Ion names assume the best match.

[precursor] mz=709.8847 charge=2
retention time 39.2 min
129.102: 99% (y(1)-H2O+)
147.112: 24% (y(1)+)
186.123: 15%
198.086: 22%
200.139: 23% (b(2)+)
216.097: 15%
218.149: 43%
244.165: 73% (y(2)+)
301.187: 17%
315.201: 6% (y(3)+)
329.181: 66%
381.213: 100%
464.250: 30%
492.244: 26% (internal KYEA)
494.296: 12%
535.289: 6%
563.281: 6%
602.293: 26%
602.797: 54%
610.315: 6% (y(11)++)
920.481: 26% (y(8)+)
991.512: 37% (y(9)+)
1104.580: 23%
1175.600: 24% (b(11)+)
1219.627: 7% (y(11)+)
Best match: AKDLAGQKYEAPK (prob. 0.99)
PTMs: none
Precursor mass error: -1.2 ppm
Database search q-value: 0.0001
Source protein: Glucans biosynthesis protein G (opgG, Q88D03)
Taxon: Pseudomonas putida
Observed mass: 1417.755 Da
Stretches of unproven order: A1-K2, D3-L4, G6-E10

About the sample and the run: The sample comes from Pseudomonas putida KT2440. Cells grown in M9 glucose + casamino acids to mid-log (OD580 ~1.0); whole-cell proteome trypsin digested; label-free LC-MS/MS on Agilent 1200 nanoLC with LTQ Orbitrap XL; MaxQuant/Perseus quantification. Recorded for this sample: strain: PaW85 (KT2440 isogenic); material: whole cells; genotype: rluA deletion; medium: M9 glucose + casamino acids; time: mid-log phase. Digested with trypsin. Mass spectrometer: LTQ Orbitrap XL.